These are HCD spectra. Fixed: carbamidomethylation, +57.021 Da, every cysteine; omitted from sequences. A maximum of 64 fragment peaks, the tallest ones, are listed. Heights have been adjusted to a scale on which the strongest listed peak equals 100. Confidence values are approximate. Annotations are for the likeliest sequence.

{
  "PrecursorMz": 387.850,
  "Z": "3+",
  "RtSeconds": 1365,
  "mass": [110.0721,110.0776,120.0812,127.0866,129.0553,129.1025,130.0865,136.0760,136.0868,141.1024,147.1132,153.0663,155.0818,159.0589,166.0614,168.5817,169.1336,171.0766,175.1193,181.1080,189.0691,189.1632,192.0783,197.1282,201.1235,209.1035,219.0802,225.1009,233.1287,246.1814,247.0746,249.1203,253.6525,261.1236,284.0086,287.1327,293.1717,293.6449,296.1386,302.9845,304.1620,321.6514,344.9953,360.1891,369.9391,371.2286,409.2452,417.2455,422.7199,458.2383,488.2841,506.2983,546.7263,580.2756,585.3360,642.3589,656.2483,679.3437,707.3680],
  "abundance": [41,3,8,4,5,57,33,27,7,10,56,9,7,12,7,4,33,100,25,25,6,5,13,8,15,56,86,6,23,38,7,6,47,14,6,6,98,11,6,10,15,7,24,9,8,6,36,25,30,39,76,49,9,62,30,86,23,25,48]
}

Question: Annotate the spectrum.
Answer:
y1 +K	147.1132
y2 +V	246.1814
y3 +Y	409.2452
y4 +P	506.2983
y4(2+)	253.6525
y6 +SN	707.3680
y7(2+) +H	422.7199
y8(2+) +A	458.2383
b2 +DM	247.0746
b6	656.2483
y1-18	129.1025
y1-17	130.0865
y4-18	488.2841
a2	219.0802
immonium H	110.0721
immonium Y	136.0760

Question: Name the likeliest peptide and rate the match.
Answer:
#1 DMAHSNPYVK	confident

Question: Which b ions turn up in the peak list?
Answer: b2 and b6.

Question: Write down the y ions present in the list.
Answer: y1, y2, y3, y4, y6, y7 and y8.